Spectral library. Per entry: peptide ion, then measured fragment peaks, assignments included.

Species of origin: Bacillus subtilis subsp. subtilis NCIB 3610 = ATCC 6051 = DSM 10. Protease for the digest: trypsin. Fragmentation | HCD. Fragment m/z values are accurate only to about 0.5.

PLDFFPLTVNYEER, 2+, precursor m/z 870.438
211.10 124 b2
217.08 22
227.09 36
228.13 22
229.22 20
235.14 31
245.17 19
254.13 26
258.10 20
263.09 31
267.14 23
295.19 18
304.17 55 y2
312.23 20
326.19 597 b3
327.21 57
330.98 16
358.20 26
360.08 21
376.12 29
390.13 29
410.09 24
421.11 19
427.20 15
428.21 22
433.19 17 y3
445.23 218 a4
446.31 31
461.14 22
473.16 260 b4
474.12 44 b4 iso1
478.15 24
507.08 23
551.34 20
560.84 43 y9(2+)
570.26 16
574.25 18
575.20 29
586.40 20
592.20 186 a5
593.22 33
596.18 20 y4
620.27 91 b5
621.33 23 b5 iso1
647.23 58
648.26 37
668.17 23
685.24 29
686.21 17
710.21 41 y5
781.27 21
798.30 34
799.32 40
809.25 48 y6
810.28 20 y6 iso1
910.31 82 y7
911.39 19 y7 iso1
1023.43 57 y8
1025.49 20
1070.36 18
1103.46 28 y9-NH3
1104.45 15 y9-NH3 iso1
1120.54 1000 y9
1121.70 363 y9 iso1
ID confidence: 0.99

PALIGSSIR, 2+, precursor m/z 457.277
201.13 19
214.15 20
226.16 21
227.17 37
233.17 22
237.17 17
244.05 39
245.04 15
254.12 31 a3
257.10 17
271.16 34 y2-NH3
282.18 633 b3
283.16 85
288.22 24 y2
298.23 18
299.18 16
300.23 15
310.12 33
311.17 23
316.81 29 y6(2+)
327.20 35
328.20 17
339.24 19
340.27 14
344.19 22
345.14 17
358.11 51 y3-NH3
367.21 119 a4
368.26 17
375.22 30 y3
385.20 15
395.26 52 b4
412.18 15
413.74 21
424.20 17
430.21 19
439.28 26
440.31 31
445.24 16
448.50 24
462.22 89 y4
463.26 15 y4 iso1
498.19 15
501.19 31 y5-H2O
502.19 47 y5-NH3
519.22 1000 y5
520.23 130 y5 iso1
541.11 18
614.26 20
615.29 29 y6-NH3
631.70 28
632.31 793 y6
633.37 161 y6 iso1
635.18 16
687.38 16
715.25 14
727.34 17
728.40 34 y7-NH3
745.33 815 y7
746.38 211 y7 iso1
798.33 14
799.28 14
816.40 609 y8
817.48 158 y8 iso1
ID confidence: 0.99

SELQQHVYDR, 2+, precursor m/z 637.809
217.07 512 b2
217.84 41
220.12 108
221.06 112
222.12 90
237.04 62
242.16 170
243.06 43
249.06 127
250.11 78
251.10 55
257.11 62
259.16 41
290.18 70 y2
299.14 108
300.14 97
301.23 83
302.10 55
317.13 954
318.16 1000
319.12 880
321.18 81
330.19 107 b3
340.11 49
345.08 58 y5(2+)
347.18 86
370.16 43
388.11 159
389.06 259
390.14 255
400.09 52
401.02 92
419.02 42
453.20 336 y3
455.93 58
458.01 120
464.19 106 y7-H2O(2+)
464.87 214
473.11 68 y7(2+)
475.20 43
512.18 76
529.89 352 y8(2+)
552.22 326 y4
573.96 47
586.21 88 b5
594.12 71
599.51 42
610.45 63
620.10 154
621.09 51
629.27 207
689.16 439 y5
690.17 101 y5 iso1
723.26 90 b6
794.32 41 a7
800.25 91
817.33 392 y6
818.30 130 y6 iso1
822.39 73 b7
928.42 64 y7-NH3
945.38 251 y7
946.30 109 y7 iso1
1058.55 115 y8
1059.55 52 y8 iso1
ID confidence: 0.99

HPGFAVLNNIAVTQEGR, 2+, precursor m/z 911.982
201.10 22
205.13 20
211.51 22
215.12 19 y2-NH3
217.04 23 b2-H2O
229.05 19
232.13 93 y2
235.12 729 b2
236.16 54
244.28 35
274.09 286 b3-H2O
275.04 26
276.10 45
302.22 96
318.08 21
341.08 69
342.16 70
343.16 21
344.05 26 y3-NH3
345.18 44
361.15 50 y3
373.23 190
374.39 21
375.12 21
393.06 25
411.31 22
415.10 18
421.12 29 b4-H2O
438.98 25
444.28 40
472.22 111 y4-NH3
473.10 23 y4-NH3 iso1
489.11 38 y4
492.15 21 b5-H2O
510.03 53
523.88 20
556.15 20
563.41 19
573.11 22
581.14 26
585.17 39
590.21 96 y5
591.23 47
609.06 18
689.34 50 y6
699.29 49
704.32 20 b7-H2O
760.30 117 y7
761.42 24 y7 iso1
814.11 18
843.45 88 y16(2+)
844.29 27
873.48 67 y8
894.19 45
894.94 20
902.30 18
903.14 1000 prec-H2O(2+)
904.44 23
987.29 53
988.56 18
1045.55 21 b10-H2O
1101.58 148 y10
1102.82 47
1116.55 20 b11-H2O
ID confidence: 0.99